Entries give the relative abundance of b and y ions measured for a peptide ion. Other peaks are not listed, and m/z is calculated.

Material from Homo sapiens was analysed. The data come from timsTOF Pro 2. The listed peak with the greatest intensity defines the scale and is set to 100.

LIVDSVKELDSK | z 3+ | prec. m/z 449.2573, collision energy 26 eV
234.145	31	y2
349.172	43	y3
409.735	34	y7^2+
453.251	31	y8^2+
510.764	16	y9^2+
560.298	30	y10^2+
591.298	28	y5
616.840	15	y11^2+
719.393	100	y6
818.462	26	y7
884.509	16	b8
905.494	23	y8
1020.521	17	y9

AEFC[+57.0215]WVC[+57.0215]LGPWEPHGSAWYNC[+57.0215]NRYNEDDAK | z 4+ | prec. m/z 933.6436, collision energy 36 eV
348.155	13	b3
508.186	43	b4
694.265	38	b5
793.334	62	b6
953.364	28	b7
1050.435	6	y17^2+
1123.470	40	b9
1333.559	100	y22^2+

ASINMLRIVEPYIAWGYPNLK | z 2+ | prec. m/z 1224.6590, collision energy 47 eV
471.293	26	y4
634.356	14	y5
691.377	34	y6
877.457	23	y7
998.582	4	b9
1224.641	100	y10
1224.677	47	b11

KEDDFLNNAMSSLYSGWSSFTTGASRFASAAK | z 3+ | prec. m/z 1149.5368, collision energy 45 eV
447.256	6	y5
488.199	44	b4
635.267	58	b5
748.351	100	b6
991.474	63	y19^2+
1066.564	78	y11
1091.532	79	y21^2+
1167.612	21	y12
1236.087	63	y24^2+
1480.206	72	y28^2+

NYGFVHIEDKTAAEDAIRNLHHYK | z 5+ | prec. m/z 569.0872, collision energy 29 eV
310.176	40	y2
335.135	18	b3
447.235	26	y3
482.203	11	b4
576.325	80	y9^2+
584.294	28	y4
633.839	45	y10^2+
697.378	25	y5
698.360	50	y11^2+
733.879	31	y12^2+
769.397	33	y13^2+
811.421	43	y6
819.921	100	y14^2+
1006.003	31	y17^2+
1062.545	26	y18^2+

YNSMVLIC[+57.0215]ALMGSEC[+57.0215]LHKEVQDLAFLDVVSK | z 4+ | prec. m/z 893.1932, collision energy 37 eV
278.114	96	b2
365.146	98	b3
404.234	58	y7^2+
432.282	59	y4
496.186	93	b4
547.309	46	y5
595.254	100	b5
660.393	79	y6
667.372	7	y12^2+
708.339	70	b6
807.461	79	y7
821.423	34	b7
864.470	97	y15^2+
878.498	43	y8
991.582	49	y9
1001.027	78	y17^2+
1054.493	29	b18^2+
1137.575	89	y20^2+
1203.096	7	y21^2+
1375.172	75	y24^2+

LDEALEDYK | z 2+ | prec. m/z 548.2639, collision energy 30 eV
310.176	71	y2
358.161	36	b3
425.203	48	y3
429.198	56	b4
542.282	46	b5
554.246	47	y4
667.330	55	y5
738.367	100	y6
867.409	53	y7
982.436	79	y8

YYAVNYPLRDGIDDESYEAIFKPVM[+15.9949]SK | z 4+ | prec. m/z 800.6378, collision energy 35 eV
327.134	96	b2
353.202	85	y6^2+
398.171	77	b3
483.278	60	y8^2+
497.239	56	b4
518.797	75	y9^2+
577.301	77	y5
611.282	46	b5
656.820	81	b11^2+
713.362	87	b12^2+
774.346	100	b6
828.389	71	b14^2+
852.465	47	y7
871.398	56	b7
887.914	47	y15^2+
965.549	22	y8
984.483	42	b8
1036.586	18	y9
1082.479	53	b18^2+
1213.599	48	y21^2+
1255.611	6	b10
1295.131	45	y22^2+

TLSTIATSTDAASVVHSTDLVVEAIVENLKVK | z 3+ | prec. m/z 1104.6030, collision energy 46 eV
403.219	83	b4
516.303	59	b5
587.340	45	b6
601.403	62	y5
688.388	46	b7
727.453	14	y13^2+
730.446	46	y6
775.420	37	b8
778.402	58	b16^2+
784.967	86	y14^2+
829.514	29	y7
876.467	37	b9
879.006	39	y16^2+
929.955	43	b19^2+
942.598	65	y8
947.536	100	y17^2+
986.497	24	b20^2+
991.494	45	b10
997.070	28	y18^2+
1013.635	58	y9
1036.031	72	b21^2+
1090.120	52	y20^2+
1133.568	31	b12
1142.678	54	y10
1150.087	33	b23^2+
1161.157	29	y22^2+
1185.605	6	b24^2+
1218.671	45	y23^2+
1241.746	46	y11
1269.195	51	y24^2+
1312.711	59	y25^2+
1356.203	58	b27^2+
1363.234	96	y26^2+
1398.753	61	y27^2+
1455.295	61	y28^2+
1505.819	77	y29^2+
1549.335	65	y30^2+
1669.974	54	y15

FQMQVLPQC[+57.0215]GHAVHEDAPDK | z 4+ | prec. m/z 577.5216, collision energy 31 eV
262.140	33	y2
276.134	32	b2
359.193	28	y3
407.175	13	b3
430.230	100	y4
535.233	49	b4
545.257	23	y5
559.765	35	y10^2+
588.276	37	y11^2+
634.302	56	b5
668.291	32	y12^2+
674.299	22	y6
732.320	27	y13^2+
747.386	27	b6
780.847	80	y14^2+
811.358	28	y7
837.389	30	y15^2+
886.923	28	y16^2+
910.427	25	y8
981.464	15	y9
1175.544	18	y11
1335.575	19	y12

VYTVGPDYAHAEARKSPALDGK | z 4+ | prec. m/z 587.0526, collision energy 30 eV
364.187	38	b3
503.282	56	y5
587.780	100	b11^2+
690.373	80	y13^2+
725.892	45	y14^2+
864.937	75	y16^2+
913.463	67	y17^2+
941.974	61	y18^2+
957.479	55	b18^2+
991.508	71	y19^2+
1103.516	60	b10

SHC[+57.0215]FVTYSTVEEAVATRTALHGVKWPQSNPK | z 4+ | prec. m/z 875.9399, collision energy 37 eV
225.098	62	b2
570.812	47	y10^2+
631.266	38	b5
639.341	100	y11^2+
670.352	38	y6
732.313	9	b6
856.431	73	y7
895.377	25	b7
995.553	44	y18^2+

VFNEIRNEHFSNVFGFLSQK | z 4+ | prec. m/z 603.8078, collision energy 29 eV
340.192	32	y6^2+
362.203	43	y3
475.287	41	y4
570.283	22	b9^2+
603.314	42	b5
622.356	22	y5
679.377	100	y6
687.333	23	b11^2+
744.355	69	b12^2+
770.383	41	y13^2+
793.889	48	b13^2+
826.446	19	y7
867.423	22	b14^2+
873.458	14	b7
895.934	33	b15^2+
1002.500	25	b8
1126.589	7	y10
1139.559	17	b9
1286.628	32	b10